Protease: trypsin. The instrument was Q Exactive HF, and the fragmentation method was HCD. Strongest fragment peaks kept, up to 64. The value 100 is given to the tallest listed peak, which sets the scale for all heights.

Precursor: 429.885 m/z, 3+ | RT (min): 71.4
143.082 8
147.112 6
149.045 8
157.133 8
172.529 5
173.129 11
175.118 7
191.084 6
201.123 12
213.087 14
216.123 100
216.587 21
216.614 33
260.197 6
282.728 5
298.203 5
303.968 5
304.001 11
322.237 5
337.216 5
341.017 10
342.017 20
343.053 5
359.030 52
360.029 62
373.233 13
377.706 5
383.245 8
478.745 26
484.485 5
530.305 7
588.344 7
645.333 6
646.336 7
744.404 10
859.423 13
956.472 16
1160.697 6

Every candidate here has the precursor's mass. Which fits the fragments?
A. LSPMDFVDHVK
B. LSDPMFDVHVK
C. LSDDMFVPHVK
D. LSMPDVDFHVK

Answer: D
The matched b and y ions number 5 for A, 4 for B, 3 for C and 9 for D.

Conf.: very strong
Matched peaks: 478.745 [y8²⁺]; 956.472 [y8]; 859.423 [y7]; 201.123 [b2]; 173.129 [a2]; 744.404 [y6]; 383.245 [y3]; 530.305 [y4]; 147.112 [y1]; 645.333 [y5]